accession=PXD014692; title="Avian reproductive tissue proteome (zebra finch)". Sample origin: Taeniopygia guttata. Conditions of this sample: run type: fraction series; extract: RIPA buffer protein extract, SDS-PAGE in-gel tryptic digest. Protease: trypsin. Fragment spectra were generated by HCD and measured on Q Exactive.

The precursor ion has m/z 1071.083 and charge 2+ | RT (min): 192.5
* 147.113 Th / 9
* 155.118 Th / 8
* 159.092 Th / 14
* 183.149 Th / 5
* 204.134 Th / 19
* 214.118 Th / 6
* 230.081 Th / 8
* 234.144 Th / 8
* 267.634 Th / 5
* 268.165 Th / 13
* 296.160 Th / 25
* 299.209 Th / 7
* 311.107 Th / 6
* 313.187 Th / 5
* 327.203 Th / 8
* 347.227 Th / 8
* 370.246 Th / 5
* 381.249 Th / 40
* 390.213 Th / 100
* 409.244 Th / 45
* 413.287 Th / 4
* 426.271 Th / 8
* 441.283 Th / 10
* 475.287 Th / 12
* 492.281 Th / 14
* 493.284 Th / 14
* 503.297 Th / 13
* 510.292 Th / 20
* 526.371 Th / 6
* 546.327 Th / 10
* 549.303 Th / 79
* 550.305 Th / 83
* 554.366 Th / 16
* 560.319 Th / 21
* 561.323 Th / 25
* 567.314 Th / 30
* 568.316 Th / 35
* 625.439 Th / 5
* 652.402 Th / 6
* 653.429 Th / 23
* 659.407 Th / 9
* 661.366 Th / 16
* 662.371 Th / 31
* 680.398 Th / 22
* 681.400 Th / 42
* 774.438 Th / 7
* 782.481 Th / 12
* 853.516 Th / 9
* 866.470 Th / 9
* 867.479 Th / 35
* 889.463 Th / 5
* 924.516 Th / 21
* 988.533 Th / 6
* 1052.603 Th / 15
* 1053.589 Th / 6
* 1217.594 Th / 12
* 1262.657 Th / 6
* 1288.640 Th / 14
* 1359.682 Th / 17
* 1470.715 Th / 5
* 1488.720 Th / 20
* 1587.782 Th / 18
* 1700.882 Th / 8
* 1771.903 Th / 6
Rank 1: KVAAALVEAANN(deam)VDDLAGALSK
Confidence in the match: 0.70
Other contenders: KVAAALVEAAN(deam)NVDDLAGALSK (0.25)
Neutral mass: 2140.151 Da
Identified fragments under the best match:
| m/z | ion |
|---|---|
| 147.11 | y1 |
| 214.12 | AAA internal |
| 234.14 | y2 |
| 299.21 | b3 |
| 313.19 | VAAA internal |
| 327.20 | AAAL internal |
| 347.23 | y3 |
| 370.25 | b4 |
| 413.29 | a5 |
| 441.28 | b5 |
| 475.29 | y5 |
| 526.37 | a6 |
| 546.33 | y6 |
| 554.37 | b6 |
| 568.32 | b12-H2O^2 |
| 625.44 | a7 |
| 653.43 | b7 |
| 659.41 | y7 |
| 774.44 | y8 |
| 782.48 | b8 |
| 853.52 | b9 |
| 889.46 | y9 |
| 988.53 | y10 |
| 1217.59 | y12 |
| 1288.64 | y13 |
| 1359.68 | y14 |
| 1470.72 | y15-H2O |
| 1488.72 | y15 |
| 1587.78 | y16 |
| 1700.88 | y17 |
| 1771.90 | y18 |